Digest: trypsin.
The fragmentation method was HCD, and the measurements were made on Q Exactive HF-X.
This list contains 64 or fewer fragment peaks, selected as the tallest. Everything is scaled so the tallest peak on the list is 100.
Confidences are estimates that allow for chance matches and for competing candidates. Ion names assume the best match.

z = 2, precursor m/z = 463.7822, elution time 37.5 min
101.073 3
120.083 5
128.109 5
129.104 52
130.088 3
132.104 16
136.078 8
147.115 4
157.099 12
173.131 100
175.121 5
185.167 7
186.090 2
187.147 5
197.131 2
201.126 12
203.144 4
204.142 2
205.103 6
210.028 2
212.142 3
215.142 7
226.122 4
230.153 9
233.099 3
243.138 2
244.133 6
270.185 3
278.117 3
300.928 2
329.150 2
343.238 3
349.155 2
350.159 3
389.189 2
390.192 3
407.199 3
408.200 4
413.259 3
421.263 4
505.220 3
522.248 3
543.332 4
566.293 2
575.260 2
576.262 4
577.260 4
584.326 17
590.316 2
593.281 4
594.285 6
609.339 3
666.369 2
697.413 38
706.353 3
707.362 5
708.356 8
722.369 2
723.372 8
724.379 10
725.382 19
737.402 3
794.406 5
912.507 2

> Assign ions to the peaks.
175.121  y1
421.263  y3
584.326  y4
697.413  y5
413.259  y6++
230.153  b2
343.238  b3
212.142  b2-H2O
120.083  imm. F
136.078  imm. Y

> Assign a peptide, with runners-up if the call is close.
TKLYFVR
ID confidence: 99%
Other possibilities: none